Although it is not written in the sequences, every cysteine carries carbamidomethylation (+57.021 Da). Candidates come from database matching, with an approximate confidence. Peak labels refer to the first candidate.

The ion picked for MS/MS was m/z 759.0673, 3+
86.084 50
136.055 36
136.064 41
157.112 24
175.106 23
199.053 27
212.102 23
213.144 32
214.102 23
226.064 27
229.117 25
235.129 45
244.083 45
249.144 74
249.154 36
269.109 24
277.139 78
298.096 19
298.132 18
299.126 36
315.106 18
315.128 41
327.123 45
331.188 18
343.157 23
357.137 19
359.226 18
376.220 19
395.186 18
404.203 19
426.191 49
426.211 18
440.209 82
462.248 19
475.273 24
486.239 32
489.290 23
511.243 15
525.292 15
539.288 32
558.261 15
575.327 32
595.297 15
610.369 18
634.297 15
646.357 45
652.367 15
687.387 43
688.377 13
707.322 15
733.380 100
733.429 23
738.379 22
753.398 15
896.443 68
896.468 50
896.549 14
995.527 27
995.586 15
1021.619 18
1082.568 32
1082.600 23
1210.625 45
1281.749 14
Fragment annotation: y8-NH3(2+) 440.209 | b4 539.288 | y5 575.327 | y6 646.357 | b5 652.367 | y7 733.380 | b6-H2O 733.429 | p-NH3(3+) 753.398 | y8 896.443 | y9 995.527 | y10 1082.568 | y12 1210.625
Leading candidate: IYYVIVNEAGASVYSASELAR
Confidence: fairly confident
Molecular formula: C103H159N25O33
Theoretical neutral mass: 2274.1532 Da
Cleavages seen: 9 of 20
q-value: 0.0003
Organism: Bacillus subtilis
Neutral mass: 2274.180 Da
Residues whose order the peaks leave open: I1-V4, V6-A9, G10-A11, S17-R21

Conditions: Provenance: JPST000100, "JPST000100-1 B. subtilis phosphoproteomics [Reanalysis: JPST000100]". Sample organism: Bacillus subtilis. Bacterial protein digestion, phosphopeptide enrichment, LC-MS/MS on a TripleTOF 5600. Conditions of this sample: extract: phosphopeptide enrichment. The proteins underwent trypsin digestion. Acquisition instrument: TripleTOF 5600.